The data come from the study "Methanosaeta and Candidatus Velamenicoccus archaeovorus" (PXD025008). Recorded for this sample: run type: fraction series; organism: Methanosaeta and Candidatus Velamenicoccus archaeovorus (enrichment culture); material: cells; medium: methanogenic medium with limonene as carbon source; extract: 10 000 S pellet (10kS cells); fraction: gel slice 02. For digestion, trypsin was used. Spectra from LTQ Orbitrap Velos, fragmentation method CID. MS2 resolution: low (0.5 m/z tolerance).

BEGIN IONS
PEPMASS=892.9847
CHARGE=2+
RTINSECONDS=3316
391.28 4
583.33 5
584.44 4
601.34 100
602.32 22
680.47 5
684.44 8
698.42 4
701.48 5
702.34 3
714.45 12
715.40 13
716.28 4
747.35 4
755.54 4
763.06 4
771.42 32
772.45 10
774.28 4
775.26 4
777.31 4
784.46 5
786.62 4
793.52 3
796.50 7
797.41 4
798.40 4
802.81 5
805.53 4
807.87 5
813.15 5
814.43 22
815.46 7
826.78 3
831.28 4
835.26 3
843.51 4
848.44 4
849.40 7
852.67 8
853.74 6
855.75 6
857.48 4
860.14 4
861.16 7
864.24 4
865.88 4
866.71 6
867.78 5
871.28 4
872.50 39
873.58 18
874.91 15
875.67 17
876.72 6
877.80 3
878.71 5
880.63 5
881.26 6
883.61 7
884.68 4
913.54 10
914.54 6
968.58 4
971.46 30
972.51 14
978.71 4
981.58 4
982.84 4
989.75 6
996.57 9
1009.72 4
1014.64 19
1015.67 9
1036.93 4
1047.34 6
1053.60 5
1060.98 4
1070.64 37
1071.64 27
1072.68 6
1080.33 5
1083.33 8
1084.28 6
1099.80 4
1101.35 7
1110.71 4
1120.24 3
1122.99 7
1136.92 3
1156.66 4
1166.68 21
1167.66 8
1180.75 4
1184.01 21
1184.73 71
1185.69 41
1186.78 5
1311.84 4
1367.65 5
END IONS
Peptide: GISESQIVVTGIPLDEK
Assignment confidence: 99%
Other candidates: none
Formula: C78H133N19O28
Calculated mass: 1783.9567 Da
Matched intensity: 61%
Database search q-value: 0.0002
Neutral mass: 1783.955 Da
Fragment annotation: 391.28 y3 | 601.34 y5 | 714.45 y6 | 771.42 y7 | 872.50 y8 | 971.46 y9 | 1070.64 y10 | 1311.84 y12 | 602.32 b6 | 715.40 b7 | 814.43 b8 | 913.54 b9 | 1014.64 b10 | 1071.64 b11 | 1184.73 b12 | 698.42 b7-NH3 | 796.50 b8-H2O | 996.57 b10-H2O | 1166.68 b12-H2O or y11-NH3 | 716.28 b7 isotope | 772.45 y7 isotope | 815.46 b8 isotope | 873.58 y8 isotope | 914.54 b9 isotope | 972.51 y9 isotope | 1015.67 b10 isotope | 1072.68 b11 isotope | 1185.69 b12 isotope